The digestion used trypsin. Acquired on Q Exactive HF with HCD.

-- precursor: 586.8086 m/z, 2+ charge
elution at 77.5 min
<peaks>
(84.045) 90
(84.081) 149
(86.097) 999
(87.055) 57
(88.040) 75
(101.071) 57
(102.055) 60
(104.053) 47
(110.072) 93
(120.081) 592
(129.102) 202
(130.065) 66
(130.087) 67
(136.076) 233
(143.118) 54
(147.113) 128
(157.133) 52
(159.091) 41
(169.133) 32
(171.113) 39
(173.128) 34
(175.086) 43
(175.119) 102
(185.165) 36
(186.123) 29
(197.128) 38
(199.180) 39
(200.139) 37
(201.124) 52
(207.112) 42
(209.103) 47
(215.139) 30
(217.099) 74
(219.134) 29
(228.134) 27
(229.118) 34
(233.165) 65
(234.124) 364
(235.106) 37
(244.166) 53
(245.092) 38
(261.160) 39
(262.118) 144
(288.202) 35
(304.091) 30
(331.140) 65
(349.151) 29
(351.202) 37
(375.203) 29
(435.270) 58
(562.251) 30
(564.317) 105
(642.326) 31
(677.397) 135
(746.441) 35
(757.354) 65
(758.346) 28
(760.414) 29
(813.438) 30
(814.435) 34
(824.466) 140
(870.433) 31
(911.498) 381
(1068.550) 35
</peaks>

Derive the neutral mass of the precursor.
M = (m/z − 1.00728) × 2 = 1171.603 Da.

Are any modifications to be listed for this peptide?
None.

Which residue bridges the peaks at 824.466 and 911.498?
A difference of 87.032 is observed; it matches serine (S), residue mass 87.032.

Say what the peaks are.
175.119 is y1 +R, 288.202 is y2 +I, 435.270 is y3 +F, 564.317 is y4 +E, 677.397 is y5 +L, 824.466 is y6 +F, 911.498 is y7 +S, 262.118 is b2 +NF, 349.151 is b3 +S, 245.092 is b2-NH3, 331.140 is b3-H2O, 87.055 is a1, 234.124 is a2, 207.112 is int. FS-CO, 217.099 is int. FS-H2O, 233.165 is int. FL-CO, 235.106 is int. FS, 261.160 is int. FL, 84.045 is imm. E-H2O, 86.097 is imm. L/I, 102.055 is imm. E, 120.081 is imm. F

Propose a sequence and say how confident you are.
  NFSFLEFIR, 99%

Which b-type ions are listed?
b2 and b3.

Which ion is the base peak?
The signal at m/z 86.097 corresponds to imm. L/I, namely the immonium ion of leucine or isoleucine.

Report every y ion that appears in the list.
y1, y2, y3, y4, y5, y6 and y7.